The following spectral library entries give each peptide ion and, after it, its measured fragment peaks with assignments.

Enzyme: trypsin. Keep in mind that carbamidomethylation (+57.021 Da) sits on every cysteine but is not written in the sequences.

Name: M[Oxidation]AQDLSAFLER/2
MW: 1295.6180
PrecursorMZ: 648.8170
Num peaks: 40
99.055 5
101.071 61 imm Q
102.055 19 imm E
104.053 5 imm M
110.071 68
120.081 42 imm F
127.087 42
129.102 29
130.086 6
132.102 7
136.076 34
147.113 14
155.081 15 b2-CH4SO
175.119 37 y1
187.144 16
191.085 100 a2
197.128 6
215.139 17
219.080 39 b2
244.093 5 internal QD
262.139 6
283.140 20 b3-CH4SO
304.160 13 y2
347.137 22 b3
400.218 5 y3-NH3
417.244 17 y3
462.164 21 b4
564.310 28 y4
568.122 19
570.128 5
608.105 5
635.351 29 y5
656.364 5
722.383 83 y6
835.472 44 y7
950.495 58 y8
1061.519 14 y9-NH3
1078.552 45 y9
1150.583 12
1159.562 15
Match confidence: near certain, 99%